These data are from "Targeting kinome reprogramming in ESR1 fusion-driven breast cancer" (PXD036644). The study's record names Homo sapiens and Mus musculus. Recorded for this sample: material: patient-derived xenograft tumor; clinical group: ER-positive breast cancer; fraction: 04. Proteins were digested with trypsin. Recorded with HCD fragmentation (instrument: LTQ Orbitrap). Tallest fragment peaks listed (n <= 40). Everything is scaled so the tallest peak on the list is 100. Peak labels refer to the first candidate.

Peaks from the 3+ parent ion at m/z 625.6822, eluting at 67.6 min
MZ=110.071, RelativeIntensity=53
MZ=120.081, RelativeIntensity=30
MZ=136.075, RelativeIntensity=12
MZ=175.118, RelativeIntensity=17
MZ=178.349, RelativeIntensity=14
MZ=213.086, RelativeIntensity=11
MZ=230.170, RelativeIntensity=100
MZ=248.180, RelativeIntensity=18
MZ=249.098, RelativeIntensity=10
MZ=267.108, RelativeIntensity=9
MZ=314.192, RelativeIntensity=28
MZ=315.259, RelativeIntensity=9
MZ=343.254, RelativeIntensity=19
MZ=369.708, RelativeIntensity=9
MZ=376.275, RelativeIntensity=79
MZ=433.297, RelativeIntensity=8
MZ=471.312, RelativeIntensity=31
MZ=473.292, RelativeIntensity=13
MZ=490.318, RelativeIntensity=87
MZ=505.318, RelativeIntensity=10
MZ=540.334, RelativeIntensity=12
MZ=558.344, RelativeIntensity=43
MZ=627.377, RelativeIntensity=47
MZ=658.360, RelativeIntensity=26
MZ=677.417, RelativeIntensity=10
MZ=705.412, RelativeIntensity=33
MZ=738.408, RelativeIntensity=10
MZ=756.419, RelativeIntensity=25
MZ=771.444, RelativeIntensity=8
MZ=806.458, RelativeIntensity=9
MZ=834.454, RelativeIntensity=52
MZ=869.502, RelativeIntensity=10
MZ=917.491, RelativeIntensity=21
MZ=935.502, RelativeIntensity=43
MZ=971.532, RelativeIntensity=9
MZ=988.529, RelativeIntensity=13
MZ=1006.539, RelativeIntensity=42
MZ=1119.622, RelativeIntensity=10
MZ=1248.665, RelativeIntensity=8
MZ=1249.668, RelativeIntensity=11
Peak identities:
376.28,y1
490.32,y2
627.38,y3
314.19,y3²⁺
756.42,y4
869.50,y5
343.25,b1
471.31,b2
558.34,b3
705.41,b4
834.45,b5
935.50,b6
1006.54,b7
1119.62,b8
1248.67,b9
473.29,y2-NH3
738.41,y4-H2O
369.71,y4-H2O²⁺
540.33,b3-H2O
917.49,b6-H2O
988.53,b7-H2O
315.26,a1
677.42,a4
806.46,a5
249.10,int. EH-H2O
267.11,int. EH
110.07,Imm-H
120.08,Imm-F
230.17,cleaved tag
1249.67,b9 isotope
Call: [+229.1629]-LQSFETAIEHNK[+229.1629] (prob. 0.99)
PTMs: a TMT 6/10/11-plex tag on the N-terminus and a TMT 6/10/11-plex tag on K12 | Molecular formula: C78[13C]8H137N19[15N]2O25 | Backbone bonds with an ion: 11 of 11 | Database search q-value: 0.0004 | Order taken from the database: none